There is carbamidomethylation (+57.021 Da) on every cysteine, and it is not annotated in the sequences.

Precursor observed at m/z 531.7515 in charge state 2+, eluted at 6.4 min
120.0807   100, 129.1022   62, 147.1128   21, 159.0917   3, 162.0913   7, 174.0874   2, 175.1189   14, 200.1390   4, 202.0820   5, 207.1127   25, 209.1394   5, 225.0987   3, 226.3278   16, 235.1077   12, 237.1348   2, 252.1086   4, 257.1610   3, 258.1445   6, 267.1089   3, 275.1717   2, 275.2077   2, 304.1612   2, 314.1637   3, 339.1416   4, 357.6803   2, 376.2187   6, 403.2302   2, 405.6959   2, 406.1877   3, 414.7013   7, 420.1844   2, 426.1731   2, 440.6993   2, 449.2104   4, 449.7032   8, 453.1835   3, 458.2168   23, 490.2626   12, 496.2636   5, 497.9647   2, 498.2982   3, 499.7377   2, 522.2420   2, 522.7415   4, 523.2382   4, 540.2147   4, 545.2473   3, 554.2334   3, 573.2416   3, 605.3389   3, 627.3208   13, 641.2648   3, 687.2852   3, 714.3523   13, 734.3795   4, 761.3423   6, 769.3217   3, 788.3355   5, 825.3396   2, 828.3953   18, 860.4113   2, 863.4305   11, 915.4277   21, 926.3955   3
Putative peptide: HNSYADSLR (tentative)
Fragment matches: 175.1189: y1+; 490.2626: y4+; 252.1086: b2+; 339.1416: b3+; 573.2416: b5+; 545.2473: a5+; 522.7415: precursor-H2O++; 523.2382: precursor-NH3++

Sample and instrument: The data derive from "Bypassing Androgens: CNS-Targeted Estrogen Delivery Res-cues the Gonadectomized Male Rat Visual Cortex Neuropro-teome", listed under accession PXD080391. This sample is of Rattus norvegicus origin. The sample: strain: Brown Norway; material: visual cortex; treatment: orchiectomy. The proteins had been digested by trypsin. Measurements were performed with Orbitrap Exploris 480 as the instrument.